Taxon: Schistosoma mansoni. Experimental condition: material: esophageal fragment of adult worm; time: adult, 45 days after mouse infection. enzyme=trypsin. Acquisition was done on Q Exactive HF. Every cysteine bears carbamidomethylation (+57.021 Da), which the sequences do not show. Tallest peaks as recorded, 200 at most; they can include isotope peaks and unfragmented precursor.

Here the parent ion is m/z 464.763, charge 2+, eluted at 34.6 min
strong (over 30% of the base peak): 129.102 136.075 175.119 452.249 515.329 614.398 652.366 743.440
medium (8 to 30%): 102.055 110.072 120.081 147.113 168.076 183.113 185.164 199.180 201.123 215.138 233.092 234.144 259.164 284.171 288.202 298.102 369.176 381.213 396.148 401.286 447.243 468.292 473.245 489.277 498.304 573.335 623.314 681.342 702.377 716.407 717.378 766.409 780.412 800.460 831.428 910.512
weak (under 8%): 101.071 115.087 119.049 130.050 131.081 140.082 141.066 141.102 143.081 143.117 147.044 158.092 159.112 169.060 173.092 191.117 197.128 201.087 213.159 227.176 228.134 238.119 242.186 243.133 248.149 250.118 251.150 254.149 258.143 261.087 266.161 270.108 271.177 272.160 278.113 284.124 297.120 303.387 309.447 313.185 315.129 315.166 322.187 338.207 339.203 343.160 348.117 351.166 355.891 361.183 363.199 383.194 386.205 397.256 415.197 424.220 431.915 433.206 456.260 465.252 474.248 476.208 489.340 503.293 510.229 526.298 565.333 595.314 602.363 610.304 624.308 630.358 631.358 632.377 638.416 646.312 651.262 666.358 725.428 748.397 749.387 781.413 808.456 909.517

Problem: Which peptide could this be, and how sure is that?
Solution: QGEVNLIR (confident, 99%)

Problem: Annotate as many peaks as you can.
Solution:
101.071,a1
102.055,immonium E
158.092,a2
168.076,b2-H2O
169.060,b2-NH3
175.119,y1
271.177,y2-NH3
288.202,y2
297.120,b3-H2O
298.102,b3-NH3
315.129,b3
343.160,internal-EVN
401.286,y3
498.304,y4-NH3
510.229,b5-H2O
515.329,y4
614.398,y5
623.314,b6-H2O
725.428,y6-H2O
743.440,y6
800.460,y7
Probable second peptide in the scan: YNSIAFSK (2+), giving y1 147.113, y2 234.144, b2 278.113, y3 381.213, y4 452.249, y5 565.333, y6 652.366, y7 766.409